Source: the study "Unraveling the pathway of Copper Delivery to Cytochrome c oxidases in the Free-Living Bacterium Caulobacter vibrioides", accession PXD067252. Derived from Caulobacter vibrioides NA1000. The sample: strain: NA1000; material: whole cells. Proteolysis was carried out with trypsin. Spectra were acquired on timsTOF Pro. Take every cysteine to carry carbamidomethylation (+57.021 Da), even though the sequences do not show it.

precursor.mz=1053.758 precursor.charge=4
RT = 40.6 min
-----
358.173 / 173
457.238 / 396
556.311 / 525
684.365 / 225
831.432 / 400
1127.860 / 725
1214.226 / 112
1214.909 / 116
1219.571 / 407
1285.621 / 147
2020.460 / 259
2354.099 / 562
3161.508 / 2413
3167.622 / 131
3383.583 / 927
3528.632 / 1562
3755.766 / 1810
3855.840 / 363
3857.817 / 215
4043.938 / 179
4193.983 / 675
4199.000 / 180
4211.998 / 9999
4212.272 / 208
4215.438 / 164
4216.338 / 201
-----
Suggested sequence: ATGQVVQFPGYLAVYEEGRDDEGDEDSARLPAITEGASAK
Confidence: weak
Alternative assignments: none
Neutral mass: 4211.003 Da
Peak labels: y32+++ (1127.86), y33 (3528.63), y34+++ (1219.57), y35 (3755.77), y36+++ (1285.62), y38++ (2020.46), b4 (358.17), b5 (457.24), b6 (556.31), b7 (684.37), b8 (831.43), parent (4212.00)